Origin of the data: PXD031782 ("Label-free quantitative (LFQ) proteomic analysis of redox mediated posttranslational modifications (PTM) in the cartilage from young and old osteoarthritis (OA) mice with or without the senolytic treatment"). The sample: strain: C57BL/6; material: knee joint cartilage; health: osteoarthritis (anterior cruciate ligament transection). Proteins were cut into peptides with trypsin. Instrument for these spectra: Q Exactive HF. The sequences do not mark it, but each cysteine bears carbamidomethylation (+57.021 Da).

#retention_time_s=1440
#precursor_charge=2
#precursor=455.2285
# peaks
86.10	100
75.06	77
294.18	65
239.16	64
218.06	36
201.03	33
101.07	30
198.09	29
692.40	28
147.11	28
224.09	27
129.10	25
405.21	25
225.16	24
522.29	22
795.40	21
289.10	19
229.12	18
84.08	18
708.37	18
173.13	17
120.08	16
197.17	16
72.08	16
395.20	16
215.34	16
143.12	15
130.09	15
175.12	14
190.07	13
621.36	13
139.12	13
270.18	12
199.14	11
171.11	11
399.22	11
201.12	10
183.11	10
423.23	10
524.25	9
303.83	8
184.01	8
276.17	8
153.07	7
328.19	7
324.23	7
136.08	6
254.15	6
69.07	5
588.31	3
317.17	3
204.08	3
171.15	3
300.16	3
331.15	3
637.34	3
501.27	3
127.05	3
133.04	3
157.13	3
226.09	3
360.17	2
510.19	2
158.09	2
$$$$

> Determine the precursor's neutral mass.
908.442 Da, i.e. (m/z − 1.00728) × 2.

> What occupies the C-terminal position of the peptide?
The residue is lysine (K).

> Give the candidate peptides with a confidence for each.
* GCAVVEFK	secure, 99%

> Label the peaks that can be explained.
y2: 294.18
b2: 218.06
y6: 692.40
y1: 147.11
y1-H2O: 129.10
y3-H2O: 405.21
y4: 522.29
b3: 289.10
imm. K-NH3: 84.08
imm. F: 120.08
imm. V: 72.08
y1-NH3: 130.09
a2: 190.07
y5: 621.36
int. AVV: 270.18
int. AVVE: 399.22
y3: 423.23
y2-H2O: 276.17
int. VVE: 328.19
imm. C(cam): 133.04
Apparently also in the isolation window: ISALEGYR/2 at m/z 454.74, with y1 175.12, b2 201.12, y3 395.20, y4 524.25, y6 708.37, y7 795.40